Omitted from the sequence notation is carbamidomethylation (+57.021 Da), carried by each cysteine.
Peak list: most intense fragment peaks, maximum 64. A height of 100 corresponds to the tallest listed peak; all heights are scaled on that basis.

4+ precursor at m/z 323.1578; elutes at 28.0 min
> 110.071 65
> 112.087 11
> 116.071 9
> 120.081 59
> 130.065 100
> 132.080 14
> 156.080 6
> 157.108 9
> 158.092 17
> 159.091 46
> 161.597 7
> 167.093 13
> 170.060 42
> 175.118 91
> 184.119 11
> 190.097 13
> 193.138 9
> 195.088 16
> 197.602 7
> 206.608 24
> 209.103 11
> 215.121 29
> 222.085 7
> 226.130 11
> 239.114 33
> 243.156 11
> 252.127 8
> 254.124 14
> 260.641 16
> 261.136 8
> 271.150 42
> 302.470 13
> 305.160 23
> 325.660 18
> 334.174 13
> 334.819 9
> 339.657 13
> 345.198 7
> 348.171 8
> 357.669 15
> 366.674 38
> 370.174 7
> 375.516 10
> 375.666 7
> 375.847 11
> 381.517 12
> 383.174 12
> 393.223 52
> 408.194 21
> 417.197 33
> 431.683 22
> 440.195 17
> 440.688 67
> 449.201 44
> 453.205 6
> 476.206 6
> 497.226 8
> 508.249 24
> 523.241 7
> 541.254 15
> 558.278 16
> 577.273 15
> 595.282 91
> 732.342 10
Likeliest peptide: RNWTHSDAFR (confidence 99%)
Formula: C56H80N20O16; Calculated mass: 1288.6061 Da; Explained intensity: 66%; Bonds covered: 8 of 9; From protein: Alpha-protein kinase 1 (ALPK1, Q96QP1); Precursor neutral mass: 1288.602 Da; Residues whose order the peaks leave open: R1-N2
Assigned peaks: 175.118: y1; 161.597: y2²⁺; 393.223: y3; 508.249: y4; 595.282: y5; 732.342: y6; 366.674: y6²⁺; 417.197: y7²⁺; 209.103: y7⁴⁺; 271.150: b2; 558.278: b4; 348.171: b5²⁺; 449.201: b7²⁺; 157.108: y1-H2O; 158.092: y1-NH3; 305.160: y2-NH3; 577.273: y5-H2O; 357.669: y6-H2O²⁺; 408.194: y7-H2O²⁺; 254.124: b2-NH3; 541.254: b4-NH3; 339.657: b5-NH3²⁺; 383.174: b6-NH3²⁺; 440.195: b7-H2O²⁺; 440.688: b7-NH3²⁺; 476.206: b8-NH3²⁺; 243.156: a2; 239.114: internal-TH; 110.071: Imm-H; 112.087: Imm-R-NH3; 120.081: Imm-F; 159.091: Imm-W

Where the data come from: Source species: Homo sapiens. Proteins were proteolysed with trypsin. Fragmentation by HCD.